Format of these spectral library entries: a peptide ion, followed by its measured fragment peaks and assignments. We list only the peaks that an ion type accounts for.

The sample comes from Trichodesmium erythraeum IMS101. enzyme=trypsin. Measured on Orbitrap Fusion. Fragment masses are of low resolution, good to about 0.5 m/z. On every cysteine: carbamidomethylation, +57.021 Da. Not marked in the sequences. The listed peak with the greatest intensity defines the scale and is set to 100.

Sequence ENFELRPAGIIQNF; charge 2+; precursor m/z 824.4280
peak 166.14 / 34 [y1]
peak 226.07 / 70 [b2-H2O]
peak 244.10 / 85 [b2]
peak 263.10 / 41 [y2-NH3]
peak 280.08 / 52 [y2]
peak 373.15 / 35 [b3-H2O]
peak 391.11 / 33 [b3]
peak 771.34 / 33 [b6-H2O]
peak 772.34 / 48 [b6-NH3]
peak 789.38 / 72 [b6]
peak 790.35 / 30 [b6 13C]
peak 858.40 / 33 [a7]
peak 997.35 / 42 [b9-NH3]
peak 1014.47 / 41 [b9]
peak 1015.42 / 79 [y9]
peak 1016.53 / 49 [y9 13C]
peak 1109.55 / 44 [b10-H2O]
peak 1110.53 / 45 [b10-NH3]
peak 1127.56 / 79 [b10]
peak 1128.60 / 68 [y10]
peak 1240.58 / 100 [b11]
peak 1241.69 / 63 [b11 13C]
Certainty: very strong